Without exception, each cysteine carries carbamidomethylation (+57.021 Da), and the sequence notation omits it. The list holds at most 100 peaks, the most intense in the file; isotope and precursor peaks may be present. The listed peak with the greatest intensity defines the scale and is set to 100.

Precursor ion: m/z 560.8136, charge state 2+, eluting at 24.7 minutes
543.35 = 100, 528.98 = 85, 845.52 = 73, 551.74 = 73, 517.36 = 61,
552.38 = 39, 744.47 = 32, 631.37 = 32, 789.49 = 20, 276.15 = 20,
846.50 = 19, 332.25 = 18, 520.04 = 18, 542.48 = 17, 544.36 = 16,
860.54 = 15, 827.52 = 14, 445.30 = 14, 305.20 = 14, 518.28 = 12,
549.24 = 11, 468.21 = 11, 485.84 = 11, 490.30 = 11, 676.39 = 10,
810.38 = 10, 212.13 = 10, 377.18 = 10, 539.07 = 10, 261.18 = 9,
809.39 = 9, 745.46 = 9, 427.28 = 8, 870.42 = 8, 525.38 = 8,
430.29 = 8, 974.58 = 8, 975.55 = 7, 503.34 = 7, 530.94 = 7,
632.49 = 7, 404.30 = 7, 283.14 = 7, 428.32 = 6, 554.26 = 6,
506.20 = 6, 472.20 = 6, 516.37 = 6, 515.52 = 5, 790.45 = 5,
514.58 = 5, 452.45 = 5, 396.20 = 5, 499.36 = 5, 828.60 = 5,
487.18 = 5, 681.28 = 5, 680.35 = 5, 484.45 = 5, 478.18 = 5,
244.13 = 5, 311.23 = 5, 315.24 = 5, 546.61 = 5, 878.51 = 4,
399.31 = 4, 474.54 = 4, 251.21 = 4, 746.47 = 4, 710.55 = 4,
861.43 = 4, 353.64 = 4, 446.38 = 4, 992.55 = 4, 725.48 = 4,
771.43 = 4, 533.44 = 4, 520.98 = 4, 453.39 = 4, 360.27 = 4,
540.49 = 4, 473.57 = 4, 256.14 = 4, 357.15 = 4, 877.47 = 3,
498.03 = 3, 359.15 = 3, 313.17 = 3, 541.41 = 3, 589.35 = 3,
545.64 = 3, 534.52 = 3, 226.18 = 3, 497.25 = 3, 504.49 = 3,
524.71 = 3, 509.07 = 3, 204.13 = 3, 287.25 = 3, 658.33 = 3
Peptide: M[+15.9949]KTIWIANK
Posterior probability: 99%
Modifications: oxidation on M1 | Theoretical neutral mass: 1119.6111 Da | Precursor mass error: +1.4 ppm | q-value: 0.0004 | Protein's organism: Homo sapiens
Labelled peaks: 261.18 -> y2, 332.25 -> y3, 445.30 -> y4, 631.37 -> y5, 744.47 -> y6, 845.52 -> y7, 276.15 -> b2, 377.18 -> b3, 490.30 -> b4, 676.39 -> b5, 789.49 -> b6, 860.54 -> b7, 974.58 -> b8, 244.13 -> y2-NH3, 315.24 -> y3-NH3, 427.28 -> y4-H2O, 827.52 -> y7-H2O, 359.15 -> b3-H2O, 360.27 -> b3-NH3, 472.20 -> b4-H2O, 658.33 -> b5-H2O, 771.43 -> b6-H2O, 551.74 -> precursor-H2O 2+, 446.38 -> y4 iso1, 632.49 -> y5 iso1, 745.46 -> y6 iso1, 790.45 -> b6 iso1, 828.60 -> y7-H2O iso1, 846.50 -> y7 iso1, 861.43 -> b7 iso1

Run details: The sample is from Homo sapiens. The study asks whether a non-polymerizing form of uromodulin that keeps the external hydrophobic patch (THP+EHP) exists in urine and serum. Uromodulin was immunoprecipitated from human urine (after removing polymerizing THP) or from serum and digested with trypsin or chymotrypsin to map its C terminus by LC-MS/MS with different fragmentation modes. Experimental condition: method: Orbitrap Fusion Lumos, trypsin digest, CID. Protease used: trypsin. The experiment used CID for fragmentation. Fragments were measured at unit resolution, so match them within 0.5 m/z.